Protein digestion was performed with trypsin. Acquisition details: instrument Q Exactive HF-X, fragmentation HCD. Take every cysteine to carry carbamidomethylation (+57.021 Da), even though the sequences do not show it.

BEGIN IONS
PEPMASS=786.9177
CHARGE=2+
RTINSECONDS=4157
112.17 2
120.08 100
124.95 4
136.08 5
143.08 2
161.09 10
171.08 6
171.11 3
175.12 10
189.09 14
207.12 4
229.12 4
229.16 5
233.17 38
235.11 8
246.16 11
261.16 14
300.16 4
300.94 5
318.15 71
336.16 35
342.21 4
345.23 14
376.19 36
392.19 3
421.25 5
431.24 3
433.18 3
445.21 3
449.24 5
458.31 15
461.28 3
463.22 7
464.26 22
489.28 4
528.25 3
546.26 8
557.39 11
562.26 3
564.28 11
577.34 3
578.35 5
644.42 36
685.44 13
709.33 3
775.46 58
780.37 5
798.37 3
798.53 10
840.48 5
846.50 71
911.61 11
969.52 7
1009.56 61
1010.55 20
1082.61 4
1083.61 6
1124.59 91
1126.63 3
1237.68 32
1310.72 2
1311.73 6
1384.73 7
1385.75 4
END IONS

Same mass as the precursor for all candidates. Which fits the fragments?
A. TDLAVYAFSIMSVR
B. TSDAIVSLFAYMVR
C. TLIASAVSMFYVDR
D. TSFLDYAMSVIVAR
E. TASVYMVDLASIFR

Answer: D
How many b and y ions does each candidate match? 1 for A, 3 for B, 1 for C, 15 for D and 1 for E.

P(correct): 0.99
Annotated peaks: Imm-F (120.08), Imm-Y (136.08), a2 (161.09), b2-H2O (171.08), int(VA) (171.11), y1 (175.12), b2 (189.09), int(SF-CO) (207.12), int(LD) (229.12), int(SF) (235.11), y2 (246.16), b3-H2O (318.15), b3 (336.16), y3 (345.23), int(LDY) (392.19), a4 (421.25), b4-H2O (431.24), b4 (449.24), y4 (458.31), int(SFLD) (463.22), b5-H2O (546.26), y5 (557.39), b5 (564.28), y6 (644.42), b6-H2O (709.33), y7 (775.46), b7-H2O (780.37), y8 (846.50), y9 (1009.56), y10 (1124.59), y11 (1237.68)
Probably co-isolated: FIDLLEYVLPGYK (2+), giving b2 (261.16), b3 (376.19), y4 (464.26), b4 (489.28), y5 (577.34)